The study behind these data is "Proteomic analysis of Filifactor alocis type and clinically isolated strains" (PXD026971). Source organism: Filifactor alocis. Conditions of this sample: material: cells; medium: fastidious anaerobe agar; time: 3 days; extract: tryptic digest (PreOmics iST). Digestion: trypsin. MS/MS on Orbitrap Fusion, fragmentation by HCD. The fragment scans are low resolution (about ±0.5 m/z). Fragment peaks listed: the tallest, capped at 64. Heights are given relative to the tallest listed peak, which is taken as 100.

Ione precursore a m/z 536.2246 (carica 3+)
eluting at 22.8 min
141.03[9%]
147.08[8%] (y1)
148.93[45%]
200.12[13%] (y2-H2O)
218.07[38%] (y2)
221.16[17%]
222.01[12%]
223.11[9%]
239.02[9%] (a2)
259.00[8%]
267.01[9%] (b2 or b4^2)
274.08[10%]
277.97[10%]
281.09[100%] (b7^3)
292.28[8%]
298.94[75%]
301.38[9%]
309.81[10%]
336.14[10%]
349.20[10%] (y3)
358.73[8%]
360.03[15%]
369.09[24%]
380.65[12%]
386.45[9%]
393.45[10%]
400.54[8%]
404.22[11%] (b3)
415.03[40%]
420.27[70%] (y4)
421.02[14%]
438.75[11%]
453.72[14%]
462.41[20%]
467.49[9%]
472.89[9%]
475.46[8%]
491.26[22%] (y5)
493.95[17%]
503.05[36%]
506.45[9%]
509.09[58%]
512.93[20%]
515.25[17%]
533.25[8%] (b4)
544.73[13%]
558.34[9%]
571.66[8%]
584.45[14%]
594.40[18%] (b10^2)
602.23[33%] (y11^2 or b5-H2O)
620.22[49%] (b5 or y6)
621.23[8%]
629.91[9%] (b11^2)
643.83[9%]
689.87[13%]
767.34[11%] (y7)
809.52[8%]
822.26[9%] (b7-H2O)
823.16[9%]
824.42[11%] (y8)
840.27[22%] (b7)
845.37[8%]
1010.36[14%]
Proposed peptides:
* EHHESYGM(+15.99)EAAMAK, 99%
Mods: oxidation on M8
Elemental formula: C66H99N19O24S2
Calculated mass: 1605.6552 Da
Explained intensity: 39%
Bonds covered: 9 of 13
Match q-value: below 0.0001
From protein: Rubredoxin (HMPREF0389_01462, D6GTM4)
Species: Filifactor alocis
Measured neutral mass: 1605.652 Da